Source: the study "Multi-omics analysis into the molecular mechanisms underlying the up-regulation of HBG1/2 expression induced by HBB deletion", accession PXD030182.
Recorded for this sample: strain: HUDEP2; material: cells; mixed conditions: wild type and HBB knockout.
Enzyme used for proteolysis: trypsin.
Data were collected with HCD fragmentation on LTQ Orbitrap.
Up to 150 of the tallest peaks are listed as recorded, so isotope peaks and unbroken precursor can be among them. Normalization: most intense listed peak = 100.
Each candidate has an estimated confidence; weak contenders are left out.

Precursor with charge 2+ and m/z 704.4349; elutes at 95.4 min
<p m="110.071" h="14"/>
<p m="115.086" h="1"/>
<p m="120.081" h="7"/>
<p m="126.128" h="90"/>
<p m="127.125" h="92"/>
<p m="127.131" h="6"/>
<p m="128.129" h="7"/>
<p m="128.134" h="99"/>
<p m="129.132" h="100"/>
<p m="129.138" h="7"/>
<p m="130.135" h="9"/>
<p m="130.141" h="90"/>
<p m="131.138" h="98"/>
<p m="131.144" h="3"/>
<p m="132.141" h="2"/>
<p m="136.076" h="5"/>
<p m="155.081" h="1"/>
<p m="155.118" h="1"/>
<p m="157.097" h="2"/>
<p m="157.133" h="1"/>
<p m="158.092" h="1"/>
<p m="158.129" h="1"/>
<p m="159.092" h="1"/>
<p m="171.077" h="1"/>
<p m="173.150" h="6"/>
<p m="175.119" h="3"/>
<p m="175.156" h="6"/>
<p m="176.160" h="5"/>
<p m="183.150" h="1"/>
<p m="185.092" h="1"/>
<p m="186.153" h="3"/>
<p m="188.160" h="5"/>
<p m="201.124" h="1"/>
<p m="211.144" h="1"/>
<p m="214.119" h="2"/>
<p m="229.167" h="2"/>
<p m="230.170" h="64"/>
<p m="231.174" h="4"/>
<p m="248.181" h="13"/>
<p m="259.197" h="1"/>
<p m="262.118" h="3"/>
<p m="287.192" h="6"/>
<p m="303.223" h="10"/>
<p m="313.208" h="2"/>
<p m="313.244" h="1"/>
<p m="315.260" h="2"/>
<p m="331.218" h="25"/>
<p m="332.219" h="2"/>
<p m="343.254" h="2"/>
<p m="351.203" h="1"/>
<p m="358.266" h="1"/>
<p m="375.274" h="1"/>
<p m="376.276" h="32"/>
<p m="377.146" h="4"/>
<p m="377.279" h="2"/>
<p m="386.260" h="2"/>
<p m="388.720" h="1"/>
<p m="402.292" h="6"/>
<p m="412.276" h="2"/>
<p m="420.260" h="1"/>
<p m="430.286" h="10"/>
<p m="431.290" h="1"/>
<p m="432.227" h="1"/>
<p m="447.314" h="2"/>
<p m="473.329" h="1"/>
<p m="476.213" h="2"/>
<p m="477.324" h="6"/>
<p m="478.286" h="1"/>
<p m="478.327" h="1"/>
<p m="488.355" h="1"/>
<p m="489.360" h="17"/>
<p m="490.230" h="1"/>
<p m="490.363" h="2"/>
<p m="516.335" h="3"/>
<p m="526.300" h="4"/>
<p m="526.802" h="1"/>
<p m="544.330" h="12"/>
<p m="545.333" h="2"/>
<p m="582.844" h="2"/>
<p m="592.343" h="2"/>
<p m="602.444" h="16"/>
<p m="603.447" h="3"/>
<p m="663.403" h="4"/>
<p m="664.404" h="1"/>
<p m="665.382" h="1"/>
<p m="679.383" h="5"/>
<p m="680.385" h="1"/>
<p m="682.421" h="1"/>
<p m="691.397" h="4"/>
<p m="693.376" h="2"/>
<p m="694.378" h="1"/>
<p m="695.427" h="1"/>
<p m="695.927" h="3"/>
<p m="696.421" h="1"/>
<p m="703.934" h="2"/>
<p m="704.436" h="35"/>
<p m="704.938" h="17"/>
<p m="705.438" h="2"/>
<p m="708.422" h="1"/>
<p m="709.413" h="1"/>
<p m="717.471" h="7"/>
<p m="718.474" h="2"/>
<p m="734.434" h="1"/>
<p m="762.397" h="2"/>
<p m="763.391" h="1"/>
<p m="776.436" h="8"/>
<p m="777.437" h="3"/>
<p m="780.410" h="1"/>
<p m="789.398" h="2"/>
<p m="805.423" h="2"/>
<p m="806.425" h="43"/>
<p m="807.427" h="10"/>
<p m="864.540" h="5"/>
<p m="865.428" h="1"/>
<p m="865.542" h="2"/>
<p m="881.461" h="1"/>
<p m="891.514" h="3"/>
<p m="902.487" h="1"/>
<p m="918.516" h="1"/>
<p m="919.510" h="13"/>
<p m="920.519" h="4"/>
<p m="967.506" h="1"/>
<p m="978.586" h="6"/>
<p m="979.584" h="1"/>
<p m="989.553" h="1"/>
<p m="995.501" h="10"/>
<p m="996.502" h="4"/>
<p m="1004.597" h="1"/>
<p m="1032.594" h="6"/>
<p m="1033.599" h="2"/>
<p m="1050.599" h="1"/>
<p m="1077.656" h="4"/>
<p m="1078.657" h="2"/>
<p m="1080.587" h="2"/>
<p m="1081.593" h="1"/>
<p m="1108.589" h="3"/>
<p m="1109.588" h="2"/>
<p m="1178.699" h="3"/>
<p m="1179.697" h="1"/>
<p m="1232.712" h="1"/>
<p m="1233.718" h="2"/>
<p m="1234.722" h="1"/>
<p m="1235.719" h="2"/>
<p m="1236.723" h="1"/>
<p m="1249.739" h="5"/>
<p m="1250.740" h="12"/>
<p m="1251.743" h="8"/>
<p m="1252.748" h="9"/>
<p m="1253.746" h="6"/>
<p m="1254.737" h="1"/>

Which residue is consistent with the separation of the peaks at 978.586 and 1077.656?
The interval measures 99.070 and matches valine (V), residue mass 99.068.

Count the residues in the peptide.
8 residues.

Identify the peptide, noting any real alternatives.
[TMT6plex]-TVNFDIIK[TMT6plex]
Certainty: 0.99

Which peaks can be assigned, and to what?
y1	376.276
y2	489.360
y3	602.444
y4	717.471
y5	864.540
y6	978.586
y7	1077.656
b1	331.218
b2	430.286
b3	544.330
b4	691.397
b5	806.425
b6	919.510
b7	1032.594
y1-H2O	358.266
b2-H2O	412.276
b5-NH3	789.398
b6-NH3	902.487
a1	303.223
a2	402.292
a3	516.335
a4	663.403
a6	891.514
a7	1004.597
prec-H2O++	695.427
prec-NH3++	695.927
prec++	704.436
int. VN	214.119
int. NF	262.118
int. NFD	377.146
int. VNFD	476.213
int. NFDI	490.230
imm F	120.081
whole tag	230.170
reporter ion	126.128
reporter ion	127.125
reporter ion	127.131
reporter ion	128.129
reporter ion	128.134
reporter ion	129.132
reporter ion	129.138
reporter ion	130.135
reporter ion	130.141
reporter ion	131.138
reporter ion	131.144
reporter ion isotope	132.141
whole tag isotope	231.174
b1 isotope	332.219
y1 isotope	377.279
b2 isotope	431.290
y2 isotope	490.363
b3 isotope	545.333
y3 isotope	603.447
a4 isotope	664.404
prec++ isotope	704.938
prec++ 2nd isotope	705.438
y4 isotope	718.474
b5 isotope	807.427
y5 isotope	865.542
b6 isotope	920.519
y6 isotope	979.584
b7 isotope	1033.599
y7 isotope	1078.657
Apparently also in the isolation window: [TMT6plex]-TFNTSTGGLLLPSDTK[TMT6plex] (3+, m/z 704.07): y2 477.324, b2 478.286, y4 679.383, b4 693.376, y5 776.436, b5 780.410, b6 881.461, b8 995.501, b9 1108.589